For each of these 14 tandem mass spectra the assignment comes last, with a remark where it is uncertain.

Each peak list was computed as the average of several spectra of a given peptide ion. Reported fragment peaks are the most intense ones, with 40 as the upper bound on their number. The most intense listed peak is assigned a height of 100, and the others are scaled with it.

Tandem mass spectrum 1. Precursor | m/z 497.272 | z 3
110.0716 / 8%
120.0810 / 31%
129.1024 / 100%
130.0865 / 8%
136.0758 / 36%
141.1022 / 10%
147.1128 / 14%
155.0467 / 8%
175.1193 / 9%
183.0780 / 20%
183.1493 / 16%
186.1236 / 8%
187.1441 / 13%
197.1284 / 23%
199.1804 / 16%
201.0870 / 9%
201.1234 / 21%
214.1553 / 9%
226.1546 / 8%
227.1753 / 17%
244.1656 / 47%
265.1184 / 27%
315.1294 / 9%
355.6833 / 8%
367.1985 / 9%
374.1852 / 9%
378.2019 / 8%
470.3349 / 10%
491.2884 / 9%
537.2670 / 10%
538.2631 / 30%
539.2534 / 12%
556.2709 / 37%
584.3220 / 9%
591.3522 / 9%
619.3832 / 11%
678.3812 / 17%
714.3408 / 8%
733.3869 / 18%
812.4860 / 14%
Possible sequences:
* EAKNGVNVSFSIPK	very likely
Elemental formula: C66H108N18O21 | Theoretical neutral mass: 1488.7936 Da | Bond coverage: 5 of 13
Assignments:
120.0810	F immonium
129.1024	y1-18
130.0865	y1-17
147.1128	y1
183.0780	b2-18
201.0870	b2
226.1546	y2-18
244.1656	y2
591.3522	y5
678.3812	y6

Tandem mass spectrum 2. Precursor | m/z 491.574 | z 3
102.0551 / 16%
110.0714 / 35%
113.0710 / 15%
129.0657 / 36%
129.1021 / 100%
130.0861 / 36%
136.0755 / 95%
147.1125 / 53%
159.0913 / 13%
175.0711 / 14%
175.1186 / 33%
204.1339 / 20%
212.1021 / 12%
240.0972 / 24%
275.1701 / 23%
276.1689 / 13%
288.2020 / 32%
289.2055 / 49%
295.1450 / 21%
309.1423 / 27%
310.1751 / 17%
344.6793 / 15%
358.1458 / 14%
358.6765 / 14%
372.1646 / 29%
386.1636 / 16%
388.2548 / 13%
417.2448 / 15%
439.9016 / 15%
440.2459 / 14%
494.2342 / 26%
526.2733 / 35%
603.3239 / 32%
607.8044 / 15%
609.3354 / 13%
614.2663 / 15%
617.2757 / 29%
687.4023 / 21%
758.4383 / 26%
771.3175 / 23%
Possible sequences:
* DSGMRSHVWGNVK	very likely
Elemental formula: C62H97N21O19S | Theoretical neutral mass: 1471.6990 Da | Bond coverage: 5 of 12
Assignments:
110.0714	H immonium
129.1021	y1-18
130.0861	y1-17
147.1125	y1
159.0913	W immonium
175.0711	a2
358.1458	WGN internal
386.1636	b7^2+
417.2448	y4
603.3239	y5
614.2663	b11^2+
771.3175	b7

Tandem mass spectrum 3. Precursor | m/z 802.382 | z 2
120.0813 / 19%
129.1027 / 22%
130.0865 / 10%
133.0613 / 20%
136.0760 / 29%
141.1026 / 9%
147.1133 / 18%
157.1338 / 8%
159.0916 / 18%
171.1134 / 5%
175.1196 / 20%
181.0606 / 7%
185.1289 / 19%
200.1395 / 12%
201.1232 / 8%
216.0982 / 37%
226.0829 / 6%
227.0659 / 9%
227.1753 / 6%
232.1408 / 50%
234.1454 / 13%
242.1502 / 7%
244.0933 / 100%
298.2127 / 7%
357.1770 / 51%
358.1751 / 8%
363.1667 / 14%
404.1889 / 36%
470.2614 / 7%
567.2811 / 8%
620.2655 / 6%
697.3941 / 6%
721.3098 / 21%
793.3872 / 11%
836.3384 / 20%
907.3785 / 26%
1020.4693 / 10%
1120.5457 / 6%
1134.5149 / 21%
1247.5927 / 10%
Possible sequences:
* DQLLNLAN[Deamidated]TTDGN[Deamidated]GR	near certain
Elemental formula: C64H106N20O28 | Theoretical neutral mass: 1602.7485 Da | Bond coverage: 11 of 14
Assignments:
157.1338	LA-28 internal
175.1196	y1
185.1289	LA internal
216.0982	a2
226.0829	b2-18
227.0659	b2-17
227.1753	LL internal
232.1408	y2
242.1502	QL internal
244.0933	b2
357.1770	b3
358.1751	b3 M+1
404.1889	y4
470.2614	b4
567.2811	b5-17
620.2655	y6
697.3941	b6
721.3098	y7
793.3872	prec-18^2+
836.3384	y8
907.3785	y9
1020.4693	y10
1134.5149	y11
1247.5927	y12

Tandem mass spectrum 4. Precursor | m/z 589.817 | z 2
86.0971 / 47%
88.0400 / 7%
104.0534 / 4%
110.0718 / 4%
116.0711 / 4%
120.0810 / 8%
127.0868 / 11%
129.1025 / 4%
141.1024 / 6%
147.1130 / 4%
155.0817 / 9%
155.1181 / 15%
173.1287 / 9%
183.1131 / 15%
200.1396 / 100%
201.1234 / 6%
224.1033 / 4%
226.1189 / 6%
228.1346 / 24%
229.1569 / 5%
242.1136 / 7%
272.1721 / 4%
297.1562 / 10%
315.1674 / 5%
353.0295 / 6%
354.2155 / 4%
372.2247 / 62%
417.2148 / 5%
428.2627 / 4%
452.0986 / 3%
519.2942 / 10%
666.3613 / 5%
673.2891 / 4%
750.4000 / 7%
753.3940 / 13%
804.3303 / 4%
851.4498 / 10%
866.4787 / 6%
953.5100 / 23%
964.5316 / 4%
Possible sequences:
* DVLTGGAHGVPR	very likely
Elemental formula: C50H83N17O16 | Theoretical neutral mass: 1177.6204 Da | Bond coverage: 5 of 11
Assignments:
86.0971	L/I immonium
88.0400	a1
110.0718	H immonium
272.1721	y2
354.2155	y3-17
428.2627	y4
750.4000	y8
851.4498	y9
964.5316	y10

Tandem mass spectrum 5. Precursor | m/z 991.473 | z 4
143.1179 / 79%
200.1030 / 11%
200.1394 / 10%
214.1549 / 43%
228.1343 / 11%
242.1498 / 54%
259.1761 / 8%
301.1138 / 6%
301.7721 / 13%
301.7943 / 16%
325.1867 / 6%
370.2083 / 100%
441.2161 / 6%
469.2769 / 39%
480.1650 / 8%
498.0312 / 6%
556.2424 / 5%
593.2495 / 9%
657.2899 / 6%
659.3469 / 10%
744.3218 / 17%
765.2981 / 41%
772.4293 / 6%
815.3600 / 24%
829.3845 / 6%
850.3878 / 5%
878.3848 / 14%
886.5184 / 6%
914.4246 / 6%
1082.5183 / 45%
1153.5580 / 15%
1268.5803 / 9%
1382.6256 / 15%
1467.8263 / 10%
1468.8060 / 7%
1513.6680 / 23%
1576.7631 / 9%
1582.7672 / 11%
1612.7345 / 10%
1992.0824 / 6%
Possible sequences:
* ERWN[Deamidated]MLHPMETPRVPYIAQVMNDAPAVASTDYMK	very likely
Elemental formula: C174H268N46O52S4 | Theoretical neutral mass: 3961.8624 Da | Bond coverage: 12 of 33
Assignments:
242.1498	AVA internal
301.1138	NDA internal
441.2161	y3
556.2424	y4
657.2899	y5
744.3218	y6
815.3600	y7
914.4246	y8
1082.5183	y10
1153.5580	y11
1268.5803	y12
1382.6256	y13
1513.6680	y14
1612.7345	y15

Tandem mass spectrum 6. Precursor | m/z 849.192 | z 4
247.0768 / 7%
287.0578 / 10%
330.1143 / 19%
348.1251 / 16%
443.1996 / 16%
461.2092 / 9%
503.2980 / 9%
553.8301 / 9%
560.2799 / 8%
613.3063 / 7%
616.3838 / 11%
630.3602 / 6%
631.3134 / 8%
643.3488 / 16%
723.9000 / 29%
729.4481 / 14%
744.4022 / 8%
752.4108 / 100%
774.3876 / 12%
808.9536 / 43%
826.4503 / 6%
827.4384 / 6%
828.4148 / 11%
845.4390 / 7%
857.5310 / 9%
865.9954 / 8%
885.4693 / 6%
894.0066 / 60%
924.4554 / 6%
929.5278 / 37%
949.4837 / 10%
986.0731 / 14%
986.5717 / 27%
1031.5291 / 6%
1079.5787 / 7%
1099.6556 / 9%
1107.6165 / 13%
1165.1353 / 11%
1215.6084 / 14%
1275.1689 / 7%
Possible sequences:
* DMTIVALTGYDGGELAGLLGPQDVEIRIPSHR	near certain
Elemental formula: C148H241N41O48S | Theoretical neutral mass: 3392.7398 Da | Bond coverage: 16 of 31
Assignments:
247.0768	b2
330.1143	b3-18
348.1251	b3
443.1996	b4-18
461.2092	b4
553.8301	y9^2+
560.2799	b5
613.3063	b6-18
631.3134	b6
723.9000	y12^2+
744.4022	b7
752.4108	y13^2+
808.9536	y14^2+
827.4384	b8-18
894.0066	y16^2+
929.5278	y17^2+
986.0731	y18^2+
986.5717	y18^2+ M+1
1107.6165	y21^2+
1165.1353	y22^2+
1275.1689	y24^2+

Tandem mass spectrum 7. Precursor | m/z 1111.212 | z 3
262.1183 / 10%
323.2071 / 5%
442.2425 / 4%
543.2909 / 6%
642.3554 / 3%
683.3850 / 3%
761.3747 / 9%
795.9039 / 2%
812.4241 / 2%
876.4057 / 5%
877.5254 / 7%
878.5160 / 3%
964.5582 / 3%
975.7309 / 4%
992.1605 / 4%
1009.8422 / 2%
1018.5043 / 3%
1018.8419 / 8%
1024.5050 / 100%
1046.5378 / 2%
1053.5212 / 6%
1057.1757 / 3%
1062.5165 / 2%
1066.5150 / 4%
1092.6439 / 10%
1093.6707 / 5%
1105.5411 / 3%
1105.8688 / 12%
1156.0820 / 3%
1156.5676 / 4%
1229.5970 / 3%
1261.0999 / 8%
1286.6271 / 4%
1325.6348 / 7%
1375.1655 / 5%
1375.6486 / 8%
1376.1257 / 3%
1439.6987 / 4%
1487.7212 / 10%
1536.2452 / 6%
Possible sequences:
* EILLVTHASKN[Deamidated]AVEN[Deamidated]HFDTSYELESLLEQ	toss-up
Assignments:
877.5254	b8
878.5160	b8 M+1
964.5582	b9
1092.6439	b10
1105.5411	prec-17^3+
1105.8688	prec-17^3+ M+1
1536.2452	y27-18^2+

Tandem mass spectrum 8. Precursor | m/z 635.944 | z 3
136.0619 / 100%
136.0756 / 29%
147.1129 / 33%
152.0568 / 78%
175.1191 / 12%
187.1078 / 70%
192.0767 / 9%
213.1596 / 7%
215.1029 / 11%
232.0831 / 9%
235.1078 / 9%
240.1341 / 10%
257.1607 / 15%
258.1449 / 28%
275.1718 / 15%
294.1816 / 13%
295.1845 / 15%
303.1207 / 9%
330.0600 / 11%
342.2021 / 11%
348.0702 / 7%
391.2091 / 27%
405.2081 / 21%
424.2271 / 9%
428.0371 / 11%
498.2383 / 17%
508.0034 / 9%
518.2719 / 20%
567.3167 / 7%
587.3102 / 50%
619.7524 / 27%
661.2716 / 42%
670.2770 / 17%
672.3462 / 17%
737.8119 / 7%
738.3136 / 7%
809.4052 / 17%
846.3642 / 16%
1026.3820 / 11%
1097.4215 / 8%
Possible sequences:
* DVFRPGHADY[Phospho]TYEQK	very likely
Elemental formula: C82H117N22O29P | Theoretical neutral mass: 1904.8094 Da | Bond coverage: 10 of 14
Assignments:
136.0756	Y immonium
147.1129	y1
187.1078	a2
215.1029	b2
257.1607	y2-18
258.1449	y2-17
275.1718	y2
405.2081	b7^2+
498.2383	b9^2+
518.2719	b4
619.7524	b10^2+
661.2716	b11-18^2+
670.2770	b11^2+
672.3462	b6
809.4052	b7
846.3642	y13^2+
1026.3820	y7
1097.4215	y8

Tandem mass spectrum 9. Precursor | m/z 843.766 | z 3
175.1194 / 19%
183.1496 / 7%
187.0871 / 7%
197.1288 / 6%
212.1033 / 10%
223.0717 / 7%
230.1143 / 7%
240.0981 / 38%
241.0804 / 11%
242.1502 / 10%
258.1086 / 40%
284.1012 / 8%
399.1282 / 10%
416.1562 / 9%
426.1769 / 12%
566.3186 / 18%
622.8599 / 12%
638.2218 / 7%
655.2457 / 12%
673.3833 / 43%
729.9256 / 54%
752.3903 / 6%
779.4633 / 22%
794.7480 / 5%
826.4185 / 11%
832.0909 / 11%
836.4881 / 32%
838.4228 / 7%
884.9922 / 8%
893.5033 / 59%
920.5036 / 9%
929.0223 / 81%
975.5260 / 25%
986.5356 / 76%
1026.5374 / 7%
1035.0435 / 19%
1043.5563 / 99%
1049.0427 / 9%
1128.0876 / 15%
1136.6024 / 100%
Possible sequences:
* EQWNDANNVLTLRPGVVVGYER	near certain
Elemental formula: C111H173N33O35 | Theoretical neutral mass: 2528.2772 Da | Bond coverage: 14 of 21
Assignments:
175.1194	y1
230.1143	a2
240.0981	b2-18
241.0804	b2-17
258.1086	b2
416.1562	WND internal
426.1769	b3-18
566.3186	y10^2+
622.8599	y11^2+
655.2457	b5-18
673.3833	y12^2+
729.9256	y13^2+
779.4633	y14^2+
826.4185	b14^2+
836.4881	y15^2+
884.9922	y16-17^2+
893.5033	y16^2+
920.5036	y17-17^2+
929.0223	y17^2+
975.5260	y9
986.5356	y18^2+
1035.0435	y19-17^2+
1043.5563	y19^2+
1128.0876	y20-17^2+
1136.6024	y20^2+

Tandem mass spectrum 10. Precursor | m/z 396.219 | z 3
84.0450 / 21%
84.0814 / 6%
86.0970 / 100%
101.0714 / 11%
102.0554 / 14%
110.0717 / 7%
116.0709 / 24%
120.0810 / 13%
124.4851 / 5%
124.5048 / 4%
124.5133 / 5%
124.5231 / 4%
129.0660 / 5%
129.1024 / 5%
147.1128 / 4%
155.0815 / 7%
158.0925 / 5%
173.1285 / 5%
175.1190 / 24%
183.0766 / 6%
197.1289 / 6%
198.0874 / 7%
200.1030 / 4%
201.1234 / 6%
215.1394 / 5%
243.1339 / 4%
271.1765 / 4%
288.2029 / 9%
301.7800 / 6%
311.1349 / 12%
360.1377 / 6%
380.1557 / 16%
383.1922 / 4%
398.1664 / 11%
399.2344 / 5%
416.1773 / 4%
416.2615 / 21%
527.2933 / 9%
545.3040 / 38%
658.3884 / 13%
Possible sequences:
* EAQSLLEQIR	near certain
Elemental formula: C50H87N15O18 | Theoretical neutral mass: 1185.6354 Da | Bond coverage: 6 of 9
Assignments:
84.0450	E-18 immonium
86.0970	L/I immonium
101.0714	Q immonium
102.0554	a1
158.0925	y1-17
173.1285	SL-28 internal
175.1190	y1
183.0766	b2-18
200.1030	AQ internal
201.1234	SL internal
215.1394	LE-28 internal
243.1339	LE internal
271.1765	y2-17
288.2029	y2
311.1349	b3-18
398.1664	b4-18
399.2344	y3-17
416.1773	b4
416.2615	y3
527.2933	y4-18
545.3040	y4
658.3884	y5

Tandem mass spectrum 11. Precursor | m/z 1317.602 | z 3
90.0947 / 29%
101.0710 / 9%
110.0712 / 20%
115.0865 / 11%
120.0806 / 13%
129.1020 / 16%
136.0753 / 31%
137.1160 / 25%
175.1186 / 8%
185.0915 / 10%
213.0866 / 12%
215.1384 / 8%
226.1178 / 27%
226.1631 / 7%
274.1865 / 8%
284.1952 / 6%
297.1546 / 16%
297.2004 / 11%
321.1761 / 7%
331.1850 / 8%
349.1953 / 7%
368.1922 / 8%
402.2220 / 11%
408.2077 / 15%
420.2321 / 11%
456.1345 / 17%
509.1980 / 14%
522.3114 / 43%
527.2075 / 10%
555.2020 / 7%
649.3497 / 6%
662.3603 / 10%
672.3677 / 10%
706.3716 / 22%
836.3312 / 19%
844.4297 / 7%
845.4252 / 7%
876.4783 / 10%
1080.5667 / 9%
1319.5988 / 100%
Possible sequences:
* EDQTN[Deamidated]N[Deamidated]GRGALRQN[Deamidated]GDGVGGSITYDYEGFGIGGAISSSK	toss-up
Assignments:
101.0710	Q immonium
120.0806	F immonium
129.1020	y1-18
136.0753	Y immonium
321.1761	y3
408.2077	y4
649.3497	y7
706.3716	y8
876.4783	y10
1080.5667	y12

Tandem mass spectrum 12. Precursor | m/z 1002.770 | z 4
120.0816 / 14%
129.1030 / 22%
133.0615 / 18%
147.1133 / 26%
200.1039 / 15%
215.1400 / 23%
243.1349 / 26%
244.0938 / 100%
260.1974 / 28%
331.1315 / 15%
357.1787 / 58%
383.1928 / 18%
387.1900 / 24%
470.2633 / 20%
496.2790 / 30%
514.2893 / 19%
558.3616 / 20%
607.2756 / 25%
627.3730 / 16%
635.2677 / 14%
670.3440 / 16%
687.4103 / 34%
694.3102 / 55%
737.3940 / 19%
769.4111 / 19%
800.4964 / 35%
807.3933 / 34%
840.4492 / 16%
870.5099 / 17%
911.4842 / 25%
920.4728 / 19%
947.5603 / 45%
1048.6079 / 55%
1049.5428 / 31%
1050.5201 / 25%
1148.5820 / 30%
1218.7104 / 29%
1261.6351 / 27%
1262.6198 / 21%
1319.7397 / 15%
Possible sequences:
* ELASLLSDFGLDIVAQTDLGVDSAEETGLTFIENAILK	very likely
Elemental formula: C178H287N41O63 | Theoretical neutral mass: 4007.0514 Da | Bond coverage: 12 of 37
Assignments:
120.0816	F immonium
129.1030	y1-18
147.1133	y1
200.1039	AQ internal
215.1400	a2
243.1349	b2
244.0938	EN internal
260.1974	y2
357.1787	IEN internal
383.1928	b4-18
387.1900	TDLG internal
496.2790	b5-18
514.2893	b5
558.3616	y5
627.3730	b6
687.4103	y6
800.4964	y7
947.5603	y8
1048.6079	y9
1218.7104	y11
1261.6351	b12
1262.6198	b12 M+1

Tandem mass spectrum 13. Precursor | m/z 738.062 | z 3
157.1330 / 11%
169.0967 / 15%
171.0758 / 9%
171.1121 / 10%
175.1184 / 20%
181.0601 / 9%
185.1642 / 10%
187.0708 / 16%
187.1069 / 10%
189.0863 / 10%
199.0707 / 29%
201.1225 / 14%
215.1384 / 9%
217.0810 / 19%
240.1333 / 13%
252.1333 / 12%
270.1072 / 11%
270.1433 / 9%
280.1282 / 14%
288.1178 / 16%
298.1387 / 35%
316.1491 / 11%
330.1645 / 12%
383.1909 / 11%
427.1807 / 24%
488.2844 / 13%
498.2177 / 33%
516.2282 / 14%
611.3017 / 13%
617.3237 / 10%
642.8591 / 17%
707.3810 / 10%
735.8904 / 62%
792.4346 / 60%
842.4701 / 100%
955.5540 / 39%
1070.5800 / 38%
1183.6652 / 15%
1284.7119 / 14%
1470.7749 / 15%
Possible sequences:
* ESVEAILGETLDLPKELAER	near certain
Elemental formula: C96H162N24O35 | Theoretical neutral mass: 2211.1634 Da | Bond coverage: 14 of 19
Assignments:
169.0967	SV-18 internal
171.1121	LG internal
175.1184	y1
187.0708	GE internal
187.1069	SV internal
189.0863	a2
199.0707	b2-18
215.1384	TL internal
217.0810	b2
270.1072	GET-18 internal
288.1178	GET internal
298.1387	b3-18
316.1491	b3
330.1645	TLD internal
427.1807	b4-18
488.2844	y4
498.2177	b5-18
516.2282	b5
611.3017	b6-18
617.3237	y5
642.8591	y11^2+
707.3810	y12^2+
735.8904	y13^2+
792.4346	y14^2+
842.4701	y7
955.5540	y8
1070.5800	y9
1183.6652	y10
1284.7119	y11
1470.7749	y13

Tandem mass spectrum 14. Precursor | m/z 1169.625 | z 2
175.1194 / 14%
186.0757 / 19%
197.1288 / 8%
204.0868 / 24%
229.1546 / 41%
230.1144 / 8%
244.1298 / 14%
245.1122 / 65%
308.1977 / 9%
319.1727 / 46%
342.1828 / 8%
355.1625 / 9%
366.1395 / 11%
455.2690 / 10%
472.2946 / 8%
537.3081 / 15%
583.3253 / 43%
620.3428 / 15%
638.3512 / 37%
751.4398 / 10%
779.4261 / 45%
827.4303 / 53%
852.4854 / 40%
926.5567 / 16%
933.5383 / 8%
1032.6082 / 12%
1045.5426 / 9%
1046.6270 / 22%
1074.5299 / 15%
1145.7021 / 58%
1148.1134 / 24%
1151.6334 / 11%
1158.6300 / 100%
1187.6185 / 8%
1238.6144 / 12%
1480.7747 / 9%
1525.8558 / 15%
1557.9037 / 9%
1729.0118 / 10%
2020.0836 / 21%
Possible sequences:
* E[Glu->pyro-Glu]LGLVATDTLRLPMTPITDSGR	toss-up
Assignments:
175.1194	y1
197.1288	a2
319.1727	y3
342.1828	LPM internal
779.4261	y14^2+
1045.5426	b20-17^2+
1074.5299	y10
1151.6334	b11
1187.6185	y11
2020.0836	b19

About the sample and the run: The analysed material came from Escherichia coli. Fragmentation | HCD.